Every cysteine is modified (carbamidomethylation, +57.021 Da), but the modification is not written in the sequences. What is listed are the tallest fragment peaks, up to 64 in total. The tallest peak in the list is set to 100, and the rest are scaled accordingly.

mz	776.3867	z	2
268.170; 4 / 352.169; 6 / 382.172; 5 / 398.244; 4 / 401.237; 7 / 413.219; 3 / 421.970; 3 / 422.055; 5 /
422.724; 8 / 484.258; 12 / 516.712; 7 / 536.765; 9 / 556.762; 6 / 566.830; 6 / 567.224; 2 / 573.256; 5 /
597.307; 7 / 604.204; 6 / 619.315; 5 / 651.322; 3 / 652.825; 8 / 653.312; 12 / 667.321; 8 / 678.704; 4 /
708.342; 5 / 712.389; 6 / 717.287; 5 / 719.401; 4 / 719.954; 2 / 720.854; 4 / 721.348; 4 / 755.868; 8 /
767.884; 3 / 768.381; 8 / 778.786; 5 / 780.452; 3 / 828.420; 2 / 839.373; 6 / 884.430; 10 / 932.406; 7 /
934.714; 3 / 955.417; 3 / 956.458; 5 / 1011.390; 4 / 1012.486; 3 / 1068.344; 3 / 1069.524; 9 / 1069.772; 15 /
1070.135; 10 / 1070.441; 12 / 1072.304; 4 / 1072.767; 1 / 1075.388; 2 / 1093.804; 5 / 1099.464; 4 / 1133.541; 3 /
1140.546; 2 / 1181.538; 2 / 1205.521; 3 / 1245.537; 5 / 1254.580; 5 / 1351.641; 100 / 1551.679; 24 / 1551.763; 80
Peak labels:
  1351.641 y(18)
  1551.763 precursor
  884.430 y(11)
  1254.580 y(17)
  1012.486 y(13)
  1140.546 y(15)
Leading candidate: LSPGGAGGAGAGGGGQPGAR (probable, 90%)
Modified residues: none
Formula: C62H102N24O23
Calculated monoisotopic mass: 1550.7550 Da
Taxon: Chlamydomonas reinhardtii
Stretches of unproven order: L1-S2, A6-G7, G8-A9, G10-R20

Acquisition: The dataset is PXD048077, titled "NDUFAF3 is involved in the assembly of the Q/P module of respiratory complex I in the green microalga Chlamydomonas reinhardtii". Species sampled: Chlamydomonas reinhardtii. Sample details: material: purified mitochondria; extract: immunoprecipitation eluate. Digestion protease: trypsin. Instrument: Q Exactive.